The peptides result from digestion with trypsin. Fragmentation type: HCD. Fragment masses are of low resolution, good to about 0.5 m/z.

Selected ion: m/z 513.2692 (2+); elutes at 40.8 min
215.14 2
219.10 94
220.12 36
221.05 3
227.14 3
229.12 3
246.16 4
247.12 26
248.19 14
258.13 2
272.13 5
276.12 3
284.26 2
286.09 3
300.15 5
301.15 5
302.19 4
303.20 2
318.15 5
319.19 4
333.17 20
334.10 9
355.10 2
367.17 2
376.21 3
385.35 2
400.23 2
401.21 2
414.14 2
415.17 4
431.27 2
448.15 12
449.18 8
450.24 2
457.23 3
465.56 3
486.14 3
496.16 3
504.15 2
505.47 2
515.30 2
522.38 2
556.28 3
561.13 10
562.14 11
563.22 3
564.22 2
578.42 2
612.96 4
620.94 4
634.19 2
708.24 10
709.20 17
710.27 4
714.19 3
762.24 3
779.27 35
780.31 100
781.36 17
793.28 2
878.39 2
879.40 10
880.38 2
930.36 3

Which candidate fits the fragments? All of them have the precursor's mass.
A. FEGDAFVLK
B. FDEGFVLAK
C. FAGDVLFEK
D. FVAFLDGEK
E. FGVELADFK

It's D: FVAFLDGEK.

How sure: very strong, 99%
What each peak is: a2 219.10, b2-H2O 229.12, b2 247.12, y2-H2O 258.13, y2 276.12, b3-H2O 300.15, b3 318.15, y3 333.17, y4 448.15, y5 561.13, b5 578.42, y6 708.24, y7 779.27, y8 878.39, b8 879.40, b8 M+1 880.38